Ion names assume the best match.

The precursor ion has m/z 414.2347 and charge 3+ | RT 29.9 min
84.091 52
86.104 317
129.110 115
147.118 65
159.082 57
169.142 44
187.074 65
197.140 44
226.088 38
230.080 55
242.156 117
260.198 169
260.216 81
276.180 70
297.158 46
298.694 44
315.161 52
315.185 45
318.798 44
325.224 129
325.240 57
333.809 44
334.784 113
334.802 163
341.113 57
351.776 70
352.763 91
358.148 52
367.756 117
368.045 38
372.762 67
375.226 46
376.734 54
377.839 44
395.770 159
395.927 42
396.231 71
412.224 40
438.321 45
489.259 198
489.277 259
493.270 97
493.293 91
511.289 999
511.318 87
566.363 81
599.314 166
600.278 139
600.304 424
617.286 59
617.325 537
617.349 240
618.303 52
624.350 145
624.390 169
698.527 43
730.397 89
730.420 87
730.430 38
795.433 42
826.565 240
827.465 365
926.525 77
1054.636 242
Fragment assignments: 147.118 is y1 | 260.198 is y2 | 375.226 is y3 | 489.259 is y4 | 617.325 is y5 | 730.420 is y6 | 926.525 is y8 | 1054.636 is y9 | 187.074 is b2 | 315.161 is b3 | 412.224 is b4 | 511.289 is b5 | 624.390 is b6 | 376.734 is b7++ | 599.314 is y5-H2O | 600.304 is y5-NH3 | 297.158 is b3-H2O | 493.270 is b5-H2O | 159.082 is a2 | 230.080 is int ND | 242.156 is int IQ | 325.224 is int KPV
Top candidate: GEKPVIQNDLK
Conf.: near certain
Next best: nothing close
Modifications: none; Elemental formula: C54H93N15O18; Calculated mass: 1239.6823 Da; Matched intensity: 49%; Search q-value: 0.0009; Stretches of unproven order: G1-E2

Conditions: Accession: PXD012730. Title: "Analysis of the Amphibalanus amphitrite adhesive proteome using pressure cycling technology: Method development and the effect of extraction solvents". In terms of species, the sample is from Amphibalanus amphitrite. The sample was digested using trypsin. Spectra from TripleTOF 5600.